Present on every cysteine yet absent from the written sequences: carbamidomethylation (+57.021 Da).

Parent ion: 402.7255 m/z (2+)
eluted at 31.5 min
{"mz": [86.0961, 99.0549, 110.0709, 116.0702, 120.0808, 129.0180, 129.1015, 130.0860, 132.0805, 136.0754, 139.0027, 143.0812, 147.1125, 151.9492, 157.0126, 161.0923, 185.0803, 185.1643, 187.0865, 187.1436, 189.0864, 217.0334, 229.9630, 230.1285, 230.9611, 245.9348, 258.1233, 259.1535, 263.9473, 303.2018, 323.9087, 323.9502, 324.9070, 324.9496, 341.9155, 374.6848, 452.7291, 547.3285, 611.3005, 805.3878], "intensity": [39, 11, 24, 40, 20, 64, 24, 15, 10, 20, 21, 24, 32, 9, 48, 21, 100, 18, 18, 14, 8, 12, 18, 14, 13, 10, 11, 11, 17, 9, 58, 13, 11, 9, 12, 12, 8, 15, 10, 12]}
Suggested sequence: AWIMGVK 70%
Observed mass: 803.436 Da
Marked peaks:
imm. L/I: 86.0961
y(1)-H2O: 129.1015
y(1)-NH3: 130.0860
y(1): 147.1125
a(2): 230.1285
b(2): 258.1233
y(3): 303.2018
y(5): 547.3285

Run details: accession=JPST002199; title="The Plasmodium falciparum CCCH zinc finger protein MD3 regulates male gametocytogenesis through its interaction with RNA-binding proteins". Sample details: organism: Plasmodium falciparum. Peptides were produced with trypsin as the protease. The spectra were recorded with HCD fragmentation.